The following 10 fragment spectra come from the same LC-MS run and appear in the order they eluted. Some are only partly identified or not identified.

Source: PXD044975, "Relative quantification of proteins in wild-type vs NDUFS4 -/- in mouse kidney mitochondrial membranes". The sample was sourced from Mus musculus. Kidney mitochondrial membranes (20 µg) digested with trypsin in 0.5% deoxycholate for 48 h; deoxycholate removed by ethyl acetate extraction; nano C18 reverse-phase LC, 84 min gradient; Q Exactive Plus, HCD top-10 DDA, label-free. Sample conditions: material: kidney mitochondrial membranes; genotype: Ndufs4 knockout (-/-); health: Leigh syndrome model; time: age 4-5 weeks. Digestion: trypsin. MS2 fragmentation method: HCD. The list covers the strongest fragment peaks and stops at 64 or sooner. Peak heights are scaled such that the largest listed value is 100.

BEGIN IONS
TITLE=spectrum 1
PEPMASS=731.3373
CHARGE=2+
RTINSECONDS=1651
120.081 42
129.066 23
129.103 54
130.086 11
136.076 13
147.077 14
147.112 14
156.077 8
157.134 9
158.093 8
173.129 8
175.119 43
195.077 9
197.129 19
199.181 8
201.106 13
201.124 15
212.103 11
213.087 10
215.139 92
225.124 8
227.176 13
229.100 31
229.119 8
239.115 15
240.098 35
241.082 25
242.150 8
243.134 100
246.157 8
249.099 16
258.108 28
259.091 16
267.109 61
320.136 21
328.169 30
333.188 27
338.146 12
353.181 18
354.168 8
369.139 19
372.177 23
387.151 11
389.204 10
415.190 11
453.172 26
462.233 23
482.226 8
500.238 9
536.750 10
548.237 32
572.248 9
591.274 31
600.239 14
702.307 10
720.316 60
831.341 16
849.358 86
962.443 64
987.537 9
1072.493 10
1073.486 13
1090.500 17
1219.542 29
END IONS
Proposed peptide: LEEQLEEEESAR (99%)
Modifications: none; Cleavages seen: 10 of 11; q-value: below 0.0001; Species: Mus musculus; Specificity: one end was not made by the enzyme
What each peak is: y1-NH3+ at 158.09, y1+ at 175.12, a2+ at 215.14, b2-H2O+ at 225.12, internal EQ-H2O at 240.10, internal EE-H2O at 241.08, internal QL at 242.15, b2+ at 243.13, y2+ at 246.16, internal EQ at 258.11, internal EE at 259.09, y3+ at 333.19, b3-H2O+ at 354.17, internal EEQ-H2O at 369.14, b3+ at 372.18, internal EEQ at 387.15, y4+ at 462.23, b4-H2O+ at 482.23, b4+ at 500.24, y9-H2O++ at 536.75, y5+ at 591.27, y6-H2O+ at 702.31, y6+ at 720.32, y7-H2O+ at 831.34, y7+ at 849.36, y8+ at 962.44, y9-H2O+ at 1072.49, y9+ at 1090.50, y10+ at 1219.54

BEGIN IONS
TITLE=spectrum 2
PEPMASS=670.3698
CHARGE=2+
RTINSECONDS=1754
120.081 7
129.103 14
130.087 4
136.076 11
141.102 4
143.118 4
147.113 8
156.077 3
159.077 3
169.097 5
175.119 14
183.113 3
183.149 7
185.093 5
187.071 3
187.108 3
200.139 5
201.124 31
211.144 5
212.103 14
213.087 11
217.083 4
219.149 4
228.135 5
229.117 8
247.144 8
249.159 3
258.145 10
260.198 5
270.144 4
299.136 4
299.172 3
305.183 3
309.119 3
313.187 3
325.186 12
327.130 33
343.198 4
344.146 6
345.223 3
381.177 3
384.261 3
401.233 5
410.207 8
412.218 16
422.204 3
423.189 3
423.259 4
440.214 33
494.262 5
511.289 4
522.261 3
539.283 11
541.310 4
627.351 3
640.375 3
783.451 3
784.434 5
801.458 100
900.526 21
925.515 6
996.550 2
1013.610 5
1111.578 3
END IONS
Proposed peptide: DPNLVPSISNKR (90%)
Modifications: none; Cleavages seen: 5 of 11; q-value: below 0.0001; Specificity: one end was not made by the enzyme
What each peak is: y1+ at 175.12, internal SI-H2O at 183.11, a2+ at 185.09, internal NL-CO at 200.14, internal SI at 201.12, internal PN at 212.10, b2+ at 213.09, internal NL at 228.14, a3+ at 299.14, b3-H2O+ at 309.12, internal PNL at 325.19, b3+ at 327.13, y7++ at 401.23, a4+ at 412.22, b4-H2O+ at 422.20, b4-NH3+ at 423.19, b4+ at 440.21, a5+ at 511.29, b5-NH3+ at 522.26, b5+ at 539.28, y7-H2O+ at 783.45, y7-NH3+ at 784.43, y7+ at 801.46, y8+ at 900.53, y9+ at 1013.61

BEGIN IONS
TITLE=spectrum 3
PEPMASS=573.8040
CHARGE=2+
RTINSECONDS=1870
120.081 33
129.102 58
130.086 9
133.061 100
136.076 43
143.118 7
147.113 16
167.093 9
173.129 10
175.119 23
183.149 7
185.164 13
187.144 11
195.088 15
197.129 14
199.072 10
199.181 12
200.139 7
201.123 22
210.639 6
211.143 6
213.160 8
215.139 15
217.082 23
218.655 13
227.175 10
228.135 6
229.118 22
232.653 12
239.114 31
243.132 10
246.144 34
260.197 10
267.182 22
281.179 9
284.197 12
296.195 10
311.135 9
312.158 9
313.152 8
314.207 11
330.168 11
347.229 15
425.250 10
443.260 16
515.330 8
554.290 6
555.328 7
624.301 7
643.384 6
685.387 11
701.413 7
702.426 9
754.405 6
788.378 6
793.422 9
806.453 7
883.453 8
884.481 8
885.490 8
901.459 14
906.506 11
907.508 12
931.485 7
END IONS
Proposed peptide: NSKIEISELN (80%)
What each peak is: y1+ at 133.06, y2-H2O+ at 228.14, y2-NH3+ at 229.12, y2+ at 246.14, b3-NH3+ at 313.15, internal EIS at 330.17, b4-H2O+ at 425.25, b4+ at 443.26, b5-H2O+ at 554.29, b6+ at 685.39, b7-H2O+ at 754.41, b8-H2O+ at 883.45, b8+ at 901.46

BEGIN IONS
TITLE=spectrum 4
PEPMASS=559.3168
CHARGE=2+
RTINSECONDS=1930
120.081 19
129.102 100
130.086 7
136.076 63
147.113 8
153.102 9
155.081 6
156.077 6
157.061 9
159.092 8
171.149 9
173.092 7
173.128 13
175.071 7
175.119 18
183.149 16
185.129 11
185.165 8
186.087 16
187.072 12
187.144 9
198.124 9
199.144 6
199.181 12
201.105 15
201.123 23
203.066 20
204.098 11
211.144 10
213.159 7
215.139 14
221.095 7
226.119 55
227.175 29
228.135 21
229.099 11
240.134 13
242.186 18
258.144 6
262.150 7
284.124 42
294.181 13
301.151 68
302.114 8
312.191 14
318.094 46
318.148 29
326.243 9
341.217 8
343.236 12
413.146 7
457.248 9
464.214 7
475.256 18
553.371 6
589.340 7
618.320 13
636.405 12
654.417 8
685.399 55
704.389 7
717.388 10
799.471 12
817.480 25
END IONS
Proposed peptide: KLTPITYPQG (99%)
Modifications: none; Cleavages seen: 6 of 9; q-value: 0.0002; Species: Mus musculus; Specificity: one end was not made by the enzyme
What each peak is: imm(Y) at 136.08, y2-H2O+ at 186.09, y2-NH3+ at 187.07, y2+ at 204.10, b2+ at 242.19, y3-NH3+ at 284.12, internal LTP-H2O at 294.18, y3+ at 301.15, internal LTP at 312.19, b3+ at 343.24, y4+ at 464.21, internal PITY at 475.26, b5+ at 553.37, b6-H2O+ at 636.41, b6+ at 654.42, b7-H2O+ at 799.47, b7+ at 817.48

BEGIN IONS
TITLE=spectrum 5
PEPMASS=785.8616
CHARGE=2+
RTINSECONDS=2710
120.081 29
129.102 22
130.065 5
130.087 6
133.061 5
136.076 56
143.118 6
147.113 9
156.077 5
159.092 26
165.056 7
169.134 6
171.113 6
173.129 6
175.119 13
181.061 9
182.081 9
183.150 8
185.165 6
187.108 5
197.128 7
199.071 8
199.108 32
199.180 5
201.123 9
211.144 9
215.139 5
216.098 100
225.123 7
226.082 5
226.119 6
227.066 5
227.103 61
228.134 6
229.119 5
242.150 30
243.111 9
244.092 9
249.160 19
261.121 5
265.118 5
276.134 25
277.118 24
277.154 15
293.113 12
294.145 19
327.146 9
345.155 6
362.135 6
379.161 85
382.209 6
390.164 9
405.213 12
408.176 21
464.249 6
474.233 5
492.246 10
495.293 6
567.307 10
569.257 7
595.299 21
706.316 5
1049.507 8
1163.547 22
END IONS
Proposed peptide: GTWIHPEIDNPEY (80%)
What each peak is: imm(Y) at 136.08, imm(W) at 159.09, y1+ at 182.08, y2-H2O+ at 293.11, b3-H2O+ at 327.15, b3+ at 345.16, y3-H2O+ at 390.16, y3+ at 408.18, a5+ at 567.31, internal PEIDN at 569.26, b5+ at 595.30, b9+ at 1049.51, b10+ at 1163.55

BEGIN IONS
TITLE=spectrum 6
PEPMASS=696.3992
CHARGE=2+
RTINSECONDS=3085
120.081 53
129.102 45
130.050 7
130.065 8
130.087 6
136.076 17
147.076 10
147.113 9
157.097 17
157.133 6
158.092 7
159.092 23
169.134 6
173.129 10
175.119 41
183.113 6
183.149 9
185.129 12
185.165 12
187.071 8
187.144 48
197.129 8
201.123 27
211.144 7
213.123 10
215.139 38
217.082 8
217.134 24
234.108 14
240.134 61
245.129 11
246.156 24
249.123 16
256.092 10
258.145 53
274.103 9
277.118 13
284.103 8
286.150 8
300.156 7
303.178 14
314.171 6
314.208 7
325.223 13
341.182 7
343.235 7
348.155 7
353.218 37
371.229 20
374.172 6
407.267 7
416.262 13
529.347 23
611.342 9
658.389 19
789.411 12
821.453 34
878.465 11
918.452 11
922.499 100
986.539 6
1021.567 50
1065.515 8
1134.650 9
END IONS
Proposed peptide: GVTLVTYELLQR (99%)
Modifications: none; Cleavages seen: 10 of 11; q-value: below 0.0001; Species: Mus musculus; Specificity: one end was not made by the enzyme
What each peak is: a2+ at 129.10, imm(Y) at 136.08, b2+ at 157.10, y1-NH3+ at 158.09, internal VT-CO at 173.13, y1+ at 175.12, internal VT-H2O at 183.11, internal TL-CO at 187.14, internal TL-H2O at 197.13, internal VT at 201.12, internal TL at 215.14, b3-H2O+ at 240.13, b3+ at 258.15, y2-NH3+ at 286.15, y2+ at 303.18, internal VTL at 314.21, a4+ at 343.24, b4-H2O+ at 353.22, b4+ at 371.23, y3+ at 416.26, y4+ at 529.35, y5+ at 658.39, y6+ at 821.45, y7+ at 922.50, y8+ at 1021.57, y9+ at 1134.65

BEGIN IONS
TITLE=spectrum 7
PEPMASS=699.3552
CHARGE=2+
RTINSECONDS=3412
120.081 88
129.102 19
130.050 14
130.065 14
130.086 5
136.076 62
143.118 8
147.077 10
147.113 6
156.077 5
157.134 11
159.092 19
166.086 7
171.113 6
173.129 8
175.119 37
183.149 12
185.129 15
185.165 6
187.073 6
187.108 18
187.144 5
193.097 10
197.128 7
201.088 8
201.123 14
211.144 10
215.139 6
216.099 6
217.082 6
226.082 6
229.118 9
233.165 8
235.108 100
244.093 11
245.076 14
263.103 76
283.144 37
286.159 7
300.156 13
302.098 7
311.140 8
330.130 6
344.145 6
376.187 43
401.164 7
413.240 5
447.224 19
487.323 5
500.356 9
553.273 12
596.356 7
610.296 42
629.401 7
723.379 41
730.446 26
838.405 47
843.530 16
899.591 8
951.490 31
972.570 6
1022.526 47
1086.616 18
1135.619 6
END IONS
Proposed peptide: DFIALDLGGSSFR (99%)
Modifications: none; Cleavages seen: 8 of 12; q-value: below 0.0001; Species: Mus musculus; Specificity: one end was not made by the enzyme
What each peak is: imm(F) at 120.08, internal LG-CO at 143.12, internal IA-CO at 157.13, internal LG at 171.11, y1+ at 175.12, internal IA at 185.13, internal LD-CO at 201.12, internal LD at 229.12, a2+ at 235.11, b2+ at 263.10, internal ALD at 300.16, b3+ at 376.19, internal IALD at 413.24, b4+ at 447.22, y5+ at 553.27, y6+ at 610.30, y7+ at 723.38, y8+ at 838.41, y9+ at 951.49, y10+ at 1022.53, y11+ at 1135.62

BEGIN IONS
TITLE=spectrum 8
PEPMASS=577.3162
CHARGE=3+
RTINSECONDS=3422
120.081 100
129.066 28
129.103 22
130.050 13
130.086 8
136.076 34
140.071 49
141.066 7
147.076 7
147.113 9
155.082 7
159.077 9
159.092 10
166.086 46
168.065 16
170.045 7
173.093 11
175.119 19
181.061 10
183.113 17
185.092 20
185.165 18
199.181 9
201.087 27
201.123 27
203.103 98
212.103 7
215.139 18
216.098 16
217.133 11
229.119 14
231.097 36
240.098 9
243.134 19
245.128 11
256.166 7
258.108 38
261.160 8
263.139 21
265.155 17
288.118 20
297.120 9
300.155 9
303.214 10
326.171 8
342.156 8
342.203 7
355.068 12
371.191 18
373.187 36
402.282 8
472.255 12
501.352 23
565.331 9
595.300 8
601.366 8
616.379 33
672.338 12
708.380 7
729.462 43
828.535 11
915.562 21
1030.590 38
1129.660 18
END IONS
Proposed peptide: TEGAELVDSVLDVVRK (99%)
Modifications: none; Cleavages seen: 12 of 15; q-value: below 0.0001; Specificity: one end was not made by the enzyme
What each peak is: y1-H2O+ at 129.10, y1-NH3+ at 130.09, y1+ at 147.11, a2+ at 203.10, b2+ at 231.10, internal EGA-H2O at 240.10, internal EGA at 258.11, b3+ at 288.12, y2+ at 303.21, internal ELV at 342.20, internal GAEL at 371.19, y3+ at 402.28, y4+ at 501.35, y10++ at 565.33, y5+ at 616.38, y6+ at 729.46, y7+ at 828.54, y8+ at 915.56, y9+ at 1030.59, y10+ at 1129.66

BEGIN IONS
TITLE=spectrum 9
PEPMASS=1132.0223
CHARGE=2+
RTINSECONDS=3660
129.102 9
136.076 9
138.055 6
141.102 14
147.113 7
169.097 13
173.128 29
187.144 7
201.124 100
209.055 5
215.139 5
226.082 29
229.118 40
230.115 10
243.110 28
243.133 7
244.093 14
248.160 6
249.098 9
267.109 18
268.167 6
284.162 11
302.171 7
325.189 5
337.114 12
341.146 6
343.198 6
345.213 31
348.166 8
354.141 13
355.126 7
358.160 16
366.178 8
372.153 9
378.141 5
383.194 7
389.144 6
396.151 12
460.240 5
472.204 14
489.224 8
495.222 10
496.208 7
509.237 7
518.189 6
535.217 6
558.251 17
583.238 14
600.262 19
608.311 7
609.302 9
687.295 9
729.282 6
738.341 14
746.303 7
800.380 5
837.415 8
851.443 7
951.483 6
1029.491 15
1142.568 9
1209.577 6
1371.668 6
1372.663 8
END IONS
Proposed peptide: DIENQYETQITQIEHEVSS (99%)
Modifications: none; Cleavages seen: 10 of 18; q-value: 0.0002; Species: Homo sapiens; Specificity: one end was not made by the enzyme
What each peak is: imm(Y) at 136.08, a2+ at 201.12, b2+ at 229.12, internal TQI-H2O at 325.19, internal TQI at 343.20, internal HEV-H2O at 348.17, internal ENQ-H2O at 354.14, b3+ at 358.16, internal HEV at 366.18, internal ENQ at 372.15, internal EHE-H2O at 378.14, internal EHE at 396.15, b4+ at 472.20, internal EHEV at 495.22, internal IEHE at 509.24, internal ENQY at 535.22, y5+ at 558.25, b5-NH3+ at 583.24, b5+ at 600.26, y6+ at 687.30, b6-NH3+ at 746.30, y7+ at 800.38, y9+ at 1029.49, y10+ at 1142.57, y12+ at 1371.67, y12+ isotope at 1372.66

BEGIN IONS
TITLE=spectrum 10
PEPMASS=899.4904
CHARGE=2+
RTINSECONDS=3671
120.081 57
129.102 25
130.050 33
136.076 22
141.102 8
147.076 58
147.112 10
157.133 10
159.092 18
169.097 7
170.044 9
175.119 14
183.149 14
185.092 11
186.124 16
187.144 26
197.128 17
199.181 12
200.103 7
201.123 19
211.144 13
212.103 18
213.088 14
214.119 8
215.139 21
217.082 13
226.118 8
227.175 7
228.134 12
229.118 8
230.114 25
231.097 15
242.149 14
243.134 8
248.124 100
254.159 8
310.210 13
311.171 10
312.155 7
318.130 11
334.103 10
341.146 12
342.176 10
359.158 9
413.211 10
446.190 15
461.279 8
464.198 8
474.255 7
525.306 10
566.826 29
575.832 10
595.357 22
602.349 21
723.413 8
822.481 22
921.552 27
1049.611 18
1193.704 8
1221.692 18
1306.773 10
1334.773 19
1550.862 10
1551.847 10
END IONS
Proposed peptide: RPLIDQVVQTALSETQ (99%)
Modifications: none; Cleavages seen: 11 of 15; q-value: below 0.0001; Specificity: one end was not made by the enzyme
What each peak is: y1-NH3+ at 130.05, y1+ at 147.08, internal PL-CO at 183.15, internal LI-CO at 199.18, internal LS at 201.12, internal PL at 211.14, internal SE at 217.08, internal LI at 227.18, internal QV at 228.13, internal ID at 229.12, y2-H2O+ at 230.11, y2-NH3+ at 231.10, y2+ at 248.12, b2+ at 254.16, internal SET at 318.13, y3-H2O+ at 359.16, y4-H2O+ at 446.19, b8++ at 461.28, y4+ at 464.20, b9++ at 525.31, b10-H2O++ at 566.83, b10++ at 575.83, b5+ at 595.36, b11-H2O++ at 602.35, b6+ at 723.41, b7+ at 822.48, b8+ at 921.55, b9+ at 1049.61, a11+ at 1193.70, b11+ at 1221.69, b12+ at 1334.77, b14+ at 1550.86